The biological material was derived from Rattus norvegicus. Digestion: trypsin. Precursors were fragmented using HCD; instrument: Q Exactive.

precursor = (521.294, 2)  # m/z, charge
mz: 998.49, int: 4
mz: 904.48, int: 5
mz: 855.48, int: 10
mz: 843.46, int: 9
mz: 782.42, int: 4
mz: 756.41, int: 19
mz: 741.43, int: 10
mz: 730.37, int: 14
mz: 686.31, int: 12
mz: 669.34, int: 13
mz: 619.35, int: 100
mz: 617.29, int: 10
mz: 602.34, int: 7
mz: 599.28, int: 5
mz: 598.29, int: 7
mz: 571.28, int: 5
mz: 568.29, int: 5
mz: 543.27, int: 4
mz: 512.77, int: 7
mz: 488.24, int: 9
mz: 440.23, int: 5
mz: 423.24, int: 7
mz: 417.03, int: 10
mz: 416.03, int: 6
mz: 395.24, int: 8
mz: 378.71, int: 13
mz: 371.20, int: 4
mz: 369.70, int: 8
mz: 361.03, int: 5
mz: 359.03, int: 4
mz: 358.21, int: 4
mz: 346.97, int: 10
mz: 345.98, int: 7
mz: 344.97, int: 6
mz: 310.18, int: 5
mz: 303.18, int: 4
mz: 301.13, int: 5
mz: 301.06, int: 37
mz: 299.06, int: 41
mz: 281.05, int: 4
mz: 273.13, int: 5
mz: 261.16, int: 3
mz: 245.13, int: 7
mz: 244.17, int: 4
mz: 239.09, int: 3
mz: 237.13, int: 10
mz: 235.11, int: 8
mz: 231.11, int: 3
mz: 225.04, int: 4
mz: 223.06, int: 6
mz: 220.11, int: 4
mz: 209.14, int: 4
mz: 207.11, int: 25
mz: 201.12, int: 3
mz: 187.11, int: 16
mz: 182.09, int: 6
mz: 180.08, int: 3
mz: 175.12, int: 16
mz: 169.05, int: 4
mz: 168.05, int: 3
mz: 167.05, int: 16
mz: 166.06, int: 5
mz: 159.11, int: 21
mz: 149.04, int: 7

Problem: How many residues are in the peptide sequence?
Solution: Peptide length = 9 residues.

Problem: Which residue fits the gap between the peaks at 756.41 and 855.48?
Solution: A difference of 99.07 is observed; it matches valine (V), residue mass 99.07.

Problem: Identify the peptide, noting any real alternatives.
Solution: SVVHPFLSR
Probability: 90%

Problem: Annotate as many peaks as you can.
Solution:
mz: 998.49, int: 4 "none"
mz: 904.48, int: 5 "none"
mz: 855.48, int: 10 "y7+"
mz: 843.46, int: 9 "none"
mz: 782.42, int: 4 "none"
mz: 756.41, int: 19 "y6+"
mz: 741.43, int: 10 "none"
mz: 730.37, int: 14 "none"
mz: 686.31, int: 12 "none"
mz: 669.34, int: 13 "none"
mz: 619.35, int: 100 "y5+"
mz: 617.29, int: 10 "none"
mz: 602.34, int: 7 "none"
mz: 599.28, int: 5 "none"
mz: 598.29, int: 7 "none"
mz: 571.28, int: 5 "none"
mz: 568.29, int: 5 "none"
mz: 543.27, int: 4 "none"
mz: 512.77, int: 7 "none"
mz: 488.24, int: 9 "none"
mz: 440.23, int: 5 "none"
mz: 423.24, int: 7 "b4+"
mz: 417.03, int: 10 "none"
mz: 416.03, int: 6 "none"
mz: 395.24, int: 8 "a4+"
mz: 378.71, int: 13 "y6++"
mz: 371.20, int: 4 "none"
mz: 369.70, int: 8 "y6-H2O++"
mz: 361.03, int: 5 "none"
mz: 359.03, int: 4 "none"
mz: 358.21, int: 4 "y3-NH3+"
mz: 346.97, int: 10 "none"
mz: 345.98, int: 7 "none"
mz: 344.97, int: 6 "none"
mz: 310.18, int: 5 "y5++"
mz: 303.18, int: 4 "none"
mz: 301.13, int: 5 "none"
mz: 301.06, int: 37 "none"
mz: 299.06, int: 41 "none"
mz: 281.05, int: 4 "none"
mz: 273.13, int: 5 "none"
mz: 261.16, int: 3 "none"
mz: 245.13, int: 7 "y2-NH3+"
mz: 244.17, int: 4 "none"
mz: 239.09, int: 3 "none"
mz: 237.13, int: 10 "none"
mz: 235.11, int: 8 "none"
mz: 231.11, int: 3 "none"
mz: 225.04, int: 4 "none"
mz: 223.06, int: 6 "none"
mz: 220.11, int: 4 "none"
mz: 209.14, int: 4 "none"
mz: 207.11, int: 25 "none"
mz: 201.12, int: 3 "none"
mz: 187.11, int: 16 "b2+"
mz: 182.09, int: 6 "none"
mz: 180.08, int: 3 "none"
mz: 175.12, int: 16 "y1+"
mz: 169.05, int: 4 "none"
mz: 168.05, int: 3 "none"
mz: 167.05, int: 16 "none"
mz: 166.06, int: 5 "none"
mz: 159.11, int: 21 "a2+"
mz: 149.04, int: 7 "none"

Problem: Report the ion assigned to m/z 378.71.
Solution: It is y6++ at m/z 378.71: the last 6 residues (HPFLSR), charge 2+.

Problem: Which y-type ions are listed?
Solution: y1, y5, y6 and y7.

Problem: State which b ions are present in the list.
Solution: b2 and b4.